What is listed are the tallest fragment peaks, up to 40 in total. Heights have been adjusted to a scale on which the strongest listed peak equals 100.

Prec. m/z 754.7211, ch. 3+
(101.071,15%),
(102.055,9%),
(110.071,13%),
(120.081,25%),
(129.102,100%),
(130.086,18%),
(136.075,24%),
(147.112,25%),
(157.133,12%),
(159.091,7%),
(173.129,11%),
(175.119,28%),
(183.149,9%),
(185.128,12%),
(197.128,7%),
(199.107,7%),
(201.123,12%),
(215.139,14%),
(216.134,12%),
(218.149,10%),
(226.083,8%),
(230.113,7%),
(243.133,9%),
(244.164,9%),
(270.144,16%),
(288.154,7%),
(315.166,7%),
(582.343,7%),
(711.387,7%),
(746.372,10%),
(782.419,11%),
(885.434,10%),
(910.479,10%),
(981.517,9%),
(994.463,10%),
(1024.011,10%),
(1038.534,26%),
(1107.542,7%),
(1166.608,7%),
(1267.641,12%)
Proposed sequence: SKEEELKALEDRLESESAAK 60%
Observed mass: 2261.141 Da
Fragment assignments: 102.06 immonium E; 129.10 y1-18; 130.09 y1-17; 147.11 y1; 199.11 b2-17; 201.12 y2-17; 216.13 b2; 218.15 y2; 1024.01 y18^2+

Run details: Sample from Homo sapiens. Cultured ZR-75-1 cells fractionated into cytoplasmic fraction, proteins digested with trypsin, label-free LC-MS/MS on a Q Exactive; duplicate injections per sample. Recorded for this sample: strain: ZR-75-1; material: cultured breast cancer cells; health: breast carcinoma cell line; method: label-free LC-MS/MS, Q Exactive. The proteins underwent trypsin digestion. The data were collected using HCD fragmentation.